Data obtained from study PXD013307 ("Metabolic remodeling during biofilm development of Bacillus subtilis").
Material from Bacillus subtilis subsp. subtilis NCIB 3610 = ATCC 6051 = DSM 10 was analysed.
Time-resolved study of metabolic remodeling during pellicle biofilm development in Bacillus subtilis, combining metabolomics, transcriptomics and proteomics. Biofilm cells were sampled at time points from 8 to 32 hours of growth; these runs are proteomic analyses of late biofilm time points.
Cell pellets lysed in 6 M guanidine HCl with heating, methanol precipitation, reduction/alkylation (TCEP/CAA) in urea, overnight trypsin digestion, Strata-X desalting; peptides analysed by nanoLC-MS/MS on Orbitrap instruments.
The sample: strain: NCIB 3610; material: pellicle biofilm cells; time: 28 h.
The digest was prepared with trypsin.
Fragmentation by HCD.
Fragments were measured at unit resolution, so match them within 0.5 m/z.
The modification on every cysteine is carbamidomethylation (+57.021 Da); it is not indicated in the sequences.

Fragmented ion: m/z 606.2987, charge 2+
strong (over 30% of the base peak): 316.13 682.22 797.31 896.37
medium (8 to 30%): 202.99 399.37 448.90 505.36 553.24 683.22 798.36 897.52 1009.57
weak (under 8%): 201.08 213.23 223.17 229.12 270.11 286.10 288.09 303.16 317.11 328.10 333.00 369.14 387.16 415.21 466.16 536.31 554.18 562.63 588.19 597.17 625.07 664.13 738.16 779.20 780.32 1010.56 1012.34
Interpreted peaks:
303.16	y2
466.16	y3
553.24	y4
682.22	y5
797.31	y6
399.37	y6++
896.37	y7
448.90	y7++
1009.57	y8
505.36	y8++
562.63	y9++
202.99	b2
316.13	b3
415.21	b4
286.10	y2-NH3
536.31	y4-NH3
288.09	a3
387.16	a4
554.18	y4 isotope
683.22	y5 isotope
798.36	y6 isotope
897.52	y7 isotope
1010.56	y8 isotope
Peptide call: SDLVDESYKR (99%)
Mods: none | Chemical formula: C51H82N14O20 | Theoretical neutral mass: 1210.5830 Da | Precursor error: -0.1 ppm | Matched intensity: 84% | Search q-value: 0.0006 | From protein: Glutamyl-tRNA(Gln) amidotransferase subunit A (gatA, O06491) | Position in protein: 23-32 | Precursor neutral mass: 1210.583 Da | Cleavage: one end was not made by the enzyme